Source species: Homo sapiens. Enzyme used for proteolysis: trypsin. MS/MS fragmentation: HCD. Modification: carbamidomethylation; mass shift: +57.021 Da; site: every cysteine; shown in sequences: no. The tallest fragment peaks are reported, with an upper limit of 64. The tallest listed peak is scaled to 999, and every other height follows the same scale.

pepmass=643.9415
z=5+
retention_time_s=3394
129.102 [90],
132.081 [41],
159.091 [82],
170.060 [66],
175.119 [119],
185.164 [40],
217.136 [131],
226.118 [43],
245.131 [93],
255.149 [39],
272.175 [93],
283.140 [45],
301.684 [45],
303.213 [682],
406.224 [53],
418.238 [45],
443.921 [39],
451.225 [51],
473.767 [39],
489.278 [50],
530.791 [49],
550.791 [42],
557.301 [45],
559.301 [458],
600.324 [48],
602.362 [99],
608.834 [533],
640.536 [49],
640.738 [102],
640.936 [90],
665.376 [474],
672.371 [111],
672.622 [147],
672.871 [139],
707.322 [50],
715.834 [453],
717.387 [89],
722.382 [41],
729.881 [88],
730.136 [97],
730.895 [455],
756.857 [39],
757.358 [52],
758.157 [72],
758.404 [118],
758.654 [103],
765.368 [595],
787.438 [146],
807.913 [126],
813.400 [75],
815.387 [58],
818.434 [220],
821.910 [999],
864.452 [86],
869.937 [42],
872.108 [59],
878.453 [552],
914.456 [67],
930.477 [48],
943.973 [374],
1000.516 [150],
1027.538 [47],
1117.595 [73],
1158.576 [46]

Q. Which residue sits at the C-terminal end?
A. Arginine (R)

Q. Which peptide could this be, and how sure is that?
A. WIDDVRTERGSDVIIMLVGNKTDLADKR
Certainty: almost certain
Alternatives: -

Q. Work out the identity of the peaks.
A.
ion	m/z
Imm-W	159.091
y1	175.119
IM-CO internal	217.136
IM internal	245.131
a2	272.175
y5++	301.684
y2	303.213
y11+++	406.224
y3	418.238
y12+++	443.921
y8++	473.767
y4	489.278
y9++	530.791
y10-NH3++	550.791
y10++	559.301
y11-NH3++	600.324
y5	602.362
y11++	608.834
parent-NH3^5	640.536
parent-NH3^5 isotope	640.738
parent-NH3^5 2nd isotope	640.936
y12++	665.376
b12-NH3++	707.322
b12++	715.834
y6	717.387
y13-NH3++	722.382
y13++	730.895
b13-NH3++	756.857
b13-NH3++ isotope	757.358
b13++	765.368
y14++	787.438
b14-NH3++	813.400
y7	818.434
b14++	821.910
b15-NH3++	869.937
b23+++	872.108
b15++	878.453
b16++	943.973
b17++	1000.516
y10	1117.595

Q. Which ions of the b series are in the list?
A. b12, b13, b14, b15, b16, b17 and b23.

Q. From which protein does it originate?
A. Ras-related protein Rab-6A (RAB6A, P20340), residues 107 to 134; it is shared, with other genes numbering 1.

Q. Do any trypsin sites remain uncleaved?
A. 4; cleavage was missed after R6, R9, K21 and K27.